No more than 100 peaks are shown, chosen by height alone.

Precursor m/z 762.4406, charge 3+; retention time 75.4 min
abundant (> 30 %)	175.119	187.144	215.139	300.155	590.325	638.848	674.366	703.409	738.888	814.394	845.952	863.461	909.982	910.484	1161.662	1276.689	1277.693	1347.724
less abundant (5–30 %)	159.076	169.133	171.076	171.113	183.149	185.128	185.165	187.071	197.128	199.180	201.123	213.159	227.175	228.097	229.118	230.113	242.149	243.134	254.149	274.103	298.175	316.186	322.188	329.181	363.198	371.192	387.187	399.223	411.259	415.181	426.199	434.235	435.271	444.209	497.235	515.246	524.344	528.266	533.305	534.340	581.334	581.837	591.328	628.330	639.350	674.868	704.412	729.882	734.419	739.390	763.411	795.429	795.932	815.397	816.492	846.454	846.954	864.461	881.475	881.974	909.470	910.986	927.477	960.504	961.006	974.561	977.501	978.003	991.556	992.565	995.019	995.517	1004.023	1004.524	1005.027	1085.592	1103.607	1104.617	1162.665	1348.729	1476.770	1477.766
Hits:
#1 TLTILLGDELIEGTILGVASTR 99%
Chemical formula: C101H177N25O34
Share of listed intensity explained: 30%
Bond coverage: 11 of 21
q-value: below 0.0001
Source protein: Glycine--tRNA ligase beta subunit (glyS, B6EGT3)
Location: 162-183
Protein's organism: Aliivibrio salmonicida
Residues the ladder does not order: T1-L2, I4-I11, G13-T14, S20-T21
Explained peaks: y6 = 590.325 | y7 = 703.409 | a2 = 187.144 | b2 = 215.139 | int. IEG = 300.155 | y1 = 175.119 | y6 iso1 = 591.328 | y7 iso1 = 704.412 | b3-H2O = 298.175 | y11 = 1103.607 | y4 = 434.235 | b4-H2O = 411.259 | y10 = 974.561 | b2-H2O = 197.128 | y11 iso1 = 1104.617 | y5 = 533.305 | b3 = 316.186 | y3 = 363.198 | b5-H2O = 524.344 | y8 = 816.492 | int. LGDE = 415.181 | int. LLGD = 399.223 | y11-H2O = 1085.592

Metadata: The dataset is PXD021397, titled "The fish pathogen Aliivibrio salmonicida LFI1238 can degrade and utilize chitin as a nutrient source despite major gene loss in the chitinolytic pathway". Source species: Aliivibrio salmonicida LFI1238. Experimental condition: strain: LFI1238; medium: minimal medium with 1% beta-chitin as sole carbon source; time: mid-exponential phase. Proteolysis was carried out with trypsin. Fragmentation by HCD; spectra measured on Q Exactive.